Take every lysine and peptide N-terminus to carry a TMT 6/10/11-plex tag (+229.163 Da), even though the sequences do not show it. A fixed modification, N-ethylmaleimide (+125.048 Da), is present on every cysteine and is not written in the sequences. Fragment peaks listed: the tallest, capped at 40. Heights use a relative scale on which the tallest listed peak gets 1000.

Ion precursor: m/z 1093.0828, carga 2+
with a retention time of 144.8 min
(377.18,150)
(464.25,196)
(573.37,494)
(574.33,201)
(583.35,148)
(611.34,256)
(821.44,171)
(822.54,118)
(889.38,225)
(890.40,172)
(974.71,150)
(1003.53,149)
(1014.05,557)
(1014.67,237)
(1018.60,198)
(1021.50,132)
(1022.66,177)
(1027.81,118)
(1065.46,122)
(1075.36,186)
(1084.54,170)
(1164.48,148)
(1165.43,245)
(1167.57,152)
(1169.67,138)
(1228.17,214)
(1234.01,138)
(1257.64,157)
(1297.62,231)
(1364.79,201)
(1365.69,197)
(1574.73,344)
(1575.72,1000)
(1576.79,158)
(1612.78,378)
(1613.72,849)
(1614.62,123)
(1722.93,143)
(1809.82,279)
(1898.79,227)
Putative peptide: FSFPLSLFQGSGDGVEIR
Confidence: probable, 90%
Other possibilities: nothing close
PTMs: only the fixed ones
Chemical formula: C98[13C]4H154N23[15N]O29
Calculated monoisotopic mass: 2184.1418 Da
Backbone bonds with an ion: 7 of 17
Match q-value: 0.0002
Observed mass: 2184.151 Da
Order not shown by the fragments: P4-L5, S6-L7, F8-Q9, G10-D13, G14-R18
Fragment annotation:
  573.37 y5+
  1612.78 b13+
  1574.73 y15+
  611.34 b3+
  889.38 y9+
  574.33 y5+ M+1
  1364.79 y13+
  1365.69 y13+ M+1
  464.25 b2+
  821.44 b5+
  377.18 b1+
  1003.53 b7-H2O+
  1164.48 y11+
  583.35 a3+
  1021.50 b7+

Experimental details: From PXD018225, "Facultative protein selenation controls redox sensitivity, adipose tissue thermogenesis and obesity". Sampled organism(s): Mus musculus. Protease: trypsin. The measurements used LTQ Orbitrap Velos as the mass spectrometer and CID for fragmentation. MS2 resolution: low (0.5 m/z tolerance).